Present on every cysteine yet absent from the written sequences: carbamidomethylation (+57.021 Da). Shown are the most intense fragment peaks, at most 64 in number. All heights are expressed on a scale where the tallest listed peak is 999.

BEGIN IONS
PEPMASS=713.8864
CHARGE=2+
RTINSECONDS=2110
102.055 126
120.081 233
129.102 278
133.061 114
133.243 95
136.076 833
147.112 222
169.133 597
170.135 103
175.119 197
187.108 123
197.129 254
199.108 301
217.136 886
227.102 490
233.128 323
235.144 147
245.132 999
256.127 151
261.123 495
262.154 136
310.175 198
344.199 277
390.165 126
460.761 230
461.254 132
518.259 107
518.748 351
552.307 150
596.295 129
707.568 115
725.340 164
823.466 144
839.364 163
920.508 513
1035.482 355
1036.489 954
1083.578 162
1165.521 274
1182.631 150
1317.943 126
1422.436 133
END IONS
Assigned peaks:
y1 +K	147.11
y2 +Y	310.18
y4 +LE	552.31
y7 +SAL	823.47
y8 +P	920.51
y8^2+	460.76
y9 +Y	1083.58
y10 +V	1182.63
b2 +IM	245.13
b3 +V	344.20
y1-H2O	129.10
a2	217.14
int(PSA)	256.13
E immonium	102.06
Y immonium	136.08
Proposed sequence: IMVYPSALLEYK (confidence 0.99)
Theoretical neutral mass: 1425.7578 Da
Error: +0.3 ppm
Explained intensity: 44%
Backbone bonds with an ion: 7 of 11
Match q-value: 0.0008
Protein match: Ribosomal protein L13 (H312_01295, A0A059F2R5)
Position in protein: 116-127
Precursor neutral mass: 1425.758 Da
Residues the ladder does not order: I1-M2, S6-L8, L9-E10

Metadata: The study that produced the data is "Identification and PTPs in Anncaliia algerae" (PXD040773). The biological source of the sample is Anncaliia algerae. Experimental condition: material: purified polar tubes from germinated spores; extract: total extract: 2.5% SDS with 100 mM DTT. Protease used: trypsin. Precursors were fragmented using HCD; instrument: Q Exactive HF.